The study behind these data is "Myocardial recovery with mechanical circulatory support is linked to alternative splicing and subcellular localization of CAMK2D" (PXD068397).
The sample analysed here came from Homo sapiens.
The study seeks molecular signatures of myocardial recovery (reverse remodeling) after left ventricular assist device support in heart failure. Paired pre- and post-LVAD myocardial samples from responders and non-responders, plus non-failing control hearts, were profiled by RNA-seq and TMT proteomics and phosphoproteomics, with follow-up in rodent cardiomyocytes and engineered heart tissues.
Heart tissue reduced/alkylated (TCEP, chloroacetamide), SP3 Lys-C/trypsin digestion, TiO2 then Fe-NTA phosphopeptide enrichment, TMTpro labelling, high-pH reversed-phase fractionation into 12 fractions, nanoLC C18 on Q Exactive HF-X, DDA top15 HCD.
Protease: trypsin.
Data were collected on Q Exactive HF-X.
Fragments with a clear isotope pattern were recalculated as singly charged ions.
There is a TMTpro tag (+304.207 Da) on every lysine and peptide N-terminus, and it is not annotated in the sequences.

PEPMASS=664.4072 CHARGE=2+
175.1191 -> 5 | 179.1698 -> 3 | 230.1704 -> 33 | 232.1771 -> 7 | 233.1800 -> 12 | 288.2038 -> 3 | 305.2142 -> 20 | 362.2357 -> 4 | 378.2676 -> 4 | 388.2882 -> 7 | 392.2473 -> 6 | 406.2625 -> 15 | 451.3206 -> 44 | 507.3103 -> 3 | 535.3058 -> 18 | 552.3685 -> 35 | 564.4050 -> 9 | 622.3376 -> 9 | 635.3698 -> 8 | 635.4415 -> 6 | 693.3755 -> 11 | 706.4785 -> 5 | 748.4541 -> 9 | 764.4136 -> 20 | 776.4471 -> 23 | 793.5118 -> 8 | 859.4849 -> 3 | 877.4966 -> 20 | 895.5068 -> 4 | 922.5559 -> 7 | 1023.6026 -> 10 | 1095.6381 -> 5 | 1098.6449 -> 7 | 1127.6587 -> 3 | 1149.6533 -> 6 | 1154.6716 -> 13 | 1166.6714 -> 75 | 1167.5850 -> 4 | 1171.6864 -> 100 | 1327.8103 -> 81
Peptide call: STEAAIK 50%; alternatively STEAALK 50%
These differ only by I and L, which have the same mass.
Measured neutral mass: 1326.800 Da
Explained peaks, assuming the first: 305.2142: whole tag, 392.2473: b_1, 451.3206: y_1, 564.4050: y_2, 622.3376: b_3, 635.4415: y_3, 693.3755: b_4, 706.4785: y_4, 764.4136: b_5, 859.4849: b_6-H2O, 877.4966: b_6, 1327.8103: precursor